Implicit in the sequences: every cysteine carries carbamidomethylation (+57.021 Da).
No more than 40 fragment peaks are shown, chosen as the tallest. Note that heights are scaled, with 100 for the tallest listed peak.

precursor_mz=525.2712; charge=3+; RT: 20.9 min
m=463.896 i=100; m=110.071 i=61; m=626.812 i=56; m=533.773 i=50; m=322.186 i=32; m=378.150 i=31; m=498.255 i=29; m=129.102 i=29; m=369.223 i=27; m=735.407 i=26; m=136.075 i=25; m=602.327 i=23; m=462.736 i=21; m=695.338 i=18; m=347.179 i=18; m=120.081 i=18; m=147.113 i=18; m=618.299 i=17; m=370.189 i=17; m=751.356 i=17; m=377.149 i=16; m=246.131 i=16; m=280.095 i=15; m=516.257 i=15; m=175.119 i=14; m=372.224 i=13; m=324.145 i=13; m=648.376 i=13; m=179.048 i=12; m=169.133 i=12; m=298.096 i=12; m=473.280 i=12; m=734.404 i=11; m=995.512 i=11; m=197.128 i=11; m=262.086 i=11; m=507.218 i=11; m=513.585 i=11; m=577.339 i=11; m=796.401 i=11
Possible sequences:
1) ALHWAAGAGHEQAVR, 99%
Formula: C69H104N24O19 | Monoisotopic mass: 1572.7910 Da | Backbone bonds with an ion: 10 of 14 | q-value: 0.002 | Stretches of unproven order: A1-L2, G7-A8, Q12-V14
Explained peaks:
m=463.896 i=100 <y13+++>; m=110.071 i=61 <imm H>; m=626.812 i=56 <y12++>; m=533.773 i=50 <y11++>; m=322.186 i=32 <b3+>; m=378.150 i=31 <none>; m=498.255 i=29 <y10++>; m=129.102 i=29 <none>; m=369.223 i=27 <none>; m=735.407 i=26 <none>; m=136.075 i=25 <none>; m=602.327 i=23 <y5+>; m=462.736 i=21 <y9++>; m=695.338 i=18 <y13++>; m=347.179 i=18 <none>; m=120.081 i=18 <none>; m=147.113 i=18 <none>; m=618.299 i=17 <y12-NH3++>; m=370.189 i=17 <y6++>; m=751.356 i=17 <none>; m=377.149 i=16 <none>; m=246.131 i=16 <none>; m=280.095 i=15 <none>; m=516.257 i=15 <none>; m=175.119 i=14 <y1+>; m=372.224 i=13 <none>; m=324.145 i=13 <internal HW>; m=648.376 i=13 <none>; m=179.048 i=12 <none>; m=169.133 i=12 <none>; m=298.096 i=12 <none>; m=473.280 i=12 <y4+>; m=734.404 i=11 <none>; m=995.512 i=11 <y10+>; m=197.128 i=11 <none>; m=262.086 i=11 <none>; m=507.218 i=11 <none>; m=513.585 i=11 <none>; m=577.339 i=11 <none>; m=796.401 i=11 <y7+>

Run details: The sample: run type: standard; material: synthetic tryptic peptide pool. These are HCD spectra acquired on Orbitrap Fusion ETD. The peptides are synthetic standards.